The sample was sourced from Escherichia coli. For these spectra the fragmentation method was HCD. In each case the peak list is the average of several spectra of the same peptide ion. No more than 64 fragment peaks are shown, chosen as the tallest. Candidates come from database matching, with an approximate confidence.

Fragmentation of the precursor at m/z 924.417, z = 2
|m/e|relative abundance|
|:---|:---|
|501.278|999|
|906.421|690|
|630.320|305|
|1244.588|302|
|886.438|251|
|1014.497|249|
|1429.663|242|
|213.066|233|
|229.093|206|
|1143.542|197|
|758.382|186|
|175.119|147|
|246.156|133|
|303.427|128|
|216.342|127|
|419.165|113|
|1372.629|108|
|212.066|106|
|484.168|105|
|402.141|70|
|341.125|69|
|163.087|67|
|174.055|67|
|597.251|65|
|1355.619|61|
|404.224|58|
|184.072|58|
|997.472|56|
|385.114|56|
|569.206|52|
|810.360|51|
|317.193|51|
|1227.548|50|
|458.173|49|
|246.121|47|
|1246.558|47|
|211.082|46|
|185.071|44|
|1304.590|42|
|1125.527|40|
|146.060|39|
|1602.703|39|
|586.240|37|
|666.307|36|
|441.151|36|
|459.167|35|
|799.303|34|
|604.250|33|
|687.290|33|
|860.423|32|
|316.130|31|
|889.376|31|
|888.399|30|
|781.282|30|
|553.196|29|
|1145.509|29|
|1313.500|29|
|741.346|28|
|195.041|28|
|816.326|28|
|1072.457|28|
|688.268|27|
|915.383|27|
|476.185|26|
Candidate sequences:
1) NNW(kyn)GQTEQQQEPSAAR | 99%
Mods: oxidation to kynurenine on W3; Calculated monoisotopic mass: 1846.8194 Da; Matched intensity: 64%; Bond coverage: 14 of 15; Source protein: ATP-dependent protease ATPase subunit HslU (hslU, P0A6H5); Residues: 141-156; Species: Escherichia coli
Identified fragments:
501.278: y5
630.320: y6
1244.588: y11
886.438: y8
1014.497: y9
1429.663: y13
229.093: b2
1143.542: y10
758.382: y7
175.119: y1
246.156: y2
419.165: b3
1372.629: y12
212.066: b2-17
402.141: b3-17
1355.619: y12-17
404.224: y4
997.472: y9-17
317.193: y3
1227.548: y11-17
458.173: b4-18
211.082: b2-18
1125.527: y10-18
586.240: b5-18
459.167: b4-17
604.250: b5
687.290: b6-18
741.346: y7-17
816.326: b7-18
1072.457: b9-18
688.268: b6-17
476.185: b4